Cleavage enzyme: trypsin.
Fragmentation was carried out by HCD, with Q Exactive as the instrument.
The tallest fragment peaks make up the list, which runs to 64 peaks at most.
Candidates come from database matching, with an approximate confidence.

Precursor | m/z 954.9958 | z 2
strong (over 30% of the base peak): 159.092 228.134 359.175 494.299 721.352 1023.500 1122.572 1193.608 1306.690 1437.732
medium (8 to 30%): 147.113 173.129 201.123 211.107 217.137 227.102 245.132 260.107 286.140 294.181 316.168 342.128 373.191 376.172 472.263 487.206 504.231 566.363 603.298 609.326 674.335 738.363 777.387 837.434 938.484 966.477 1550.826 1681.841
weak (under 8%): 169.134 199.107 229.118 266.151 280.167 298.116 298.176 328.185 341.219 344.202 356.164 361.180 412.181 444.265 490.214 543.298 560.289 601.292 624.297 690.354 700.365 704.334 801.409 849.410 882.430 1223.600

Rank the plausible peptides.
  VQMIMLAVGEVEDSIFK - near certain, 99%

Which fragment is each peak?
147.11 (y(1)+) | 294.18 (y(2)+) | 494.30 (y(4)+) | 609.33 (y(5)+) | 738.36 (y(6)+) | 837.43 (y(7)+) | 966.48 (y(8)+) | 1023.50 (y(9)+) | 1122.57 (y(10)+) | 1193.61 (y(11)+) | 1306.69 (y(12)+) | 1437.73 (y(13)+) | 1550.83 (y(14)+) | 1681.84 (y(15)+) | 228.13 (b(2)+) | 359.18 (b(3)+) | 472.26 (b(4)+) | 603.30 (b(5)+) | 211.11 (b(2)-NH3+) | 444.27 (a(4)+) | 173.13 (internal SI-CO) | 201.12 (internal SI) | 217.14 (internal MI-CO) | 229.12 (internal EV) | 245.13 (internal MI) | 260.11 (internal QM) | 286.14 (internal VGE) | 316.17 (internal MLA) | 341.22 (internal LAVG) | 373.19 (internal QMI) | 376.17 (internal MIM) | 504.23 (internal QMIM)

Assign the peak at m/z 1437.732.
The peak at m/z 1437.732 comes from y(13)+, that is, the last 13 residues (MLAVGEVEDSIFK), charge 1+.

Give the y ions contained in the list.
y1, y2, y4, y5, y6, y7, y8, y9, y10, y11, y12, y13, y14 and y15.

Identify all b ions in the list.
b2, b3, b4 and b5.

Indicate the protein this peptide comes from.
5'-3' exoribonuclease (Xrn2, A6K799), residues 389 to 405.